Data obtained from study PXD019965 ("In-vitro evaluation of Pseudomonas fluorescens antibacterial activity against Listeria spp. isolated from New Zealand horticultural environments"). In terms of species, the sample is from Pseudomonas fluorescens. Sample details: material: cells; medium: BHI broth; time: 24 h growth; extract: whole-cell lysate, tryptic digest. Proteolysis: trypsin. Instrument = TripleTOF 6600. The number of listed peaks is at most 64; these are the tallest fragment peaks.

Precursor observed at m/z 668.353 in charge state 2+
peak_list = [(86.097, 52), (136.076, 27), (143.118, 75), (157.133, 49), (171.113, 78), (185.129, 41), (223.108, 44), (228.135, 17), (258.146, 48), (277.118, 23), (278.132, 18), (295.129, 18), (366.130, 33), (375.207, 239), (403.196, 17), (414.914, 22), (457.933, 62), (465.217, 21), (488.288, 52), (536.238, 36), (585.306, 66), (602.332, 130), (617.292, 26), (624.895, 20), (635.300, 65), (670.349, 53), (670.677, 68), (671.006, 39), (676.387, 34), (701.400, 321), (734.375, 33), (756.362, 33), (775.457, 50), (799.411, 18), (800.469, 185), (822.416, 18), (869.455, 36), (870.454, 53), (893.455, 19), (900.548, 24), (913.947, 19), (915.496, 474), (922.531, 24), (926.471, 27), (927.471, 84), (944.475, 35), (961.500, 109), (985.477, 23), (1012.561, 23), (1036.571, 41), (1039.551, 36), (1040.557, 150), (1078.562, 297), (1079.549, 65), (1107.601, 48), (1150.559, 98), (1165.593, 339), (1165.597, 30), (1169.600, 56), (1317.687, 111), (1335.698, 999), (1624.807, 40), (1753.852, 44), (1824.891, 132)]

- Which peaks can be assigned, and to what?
  86.097 is imm(L/I), 136.076 is imm(Y), 143.118 is a2, 171.113 is b2, 228.135 is int NL, 258.146 is b3, 366.130 is int SYD, 375.207 is y3, 403.196 is b4-H2O, 488.288 is y4, 536.238 is b5, 585.306 is y5-NH3, 602.332 is y5, 617.292 is b6-H2O, 635.300 is b6, 701.400 is y6, 734.375 is b7, 800.469 is y7, 915.496 is y8, 944.475 is b9-NH3, 961.500 is b9, 1040.557 is b10-H2O, 1078.562 is y9, 1165.593 is y10, 1335.698 is precursor

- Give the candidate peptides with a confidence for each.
  GLSYDVVNLPMK 0.99

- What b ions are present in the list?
  b2, b3, b5, b6, b7 and b9.

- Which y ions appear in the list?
  y3, y4, y5, y6, y7, y8, y9 and y10.

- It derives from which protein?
  DNA-directed RNA polymerase subunit beta' (rpoC, C3K2Y2), residues 586 to 597.

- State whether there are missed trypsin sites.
  Missed sites: 0.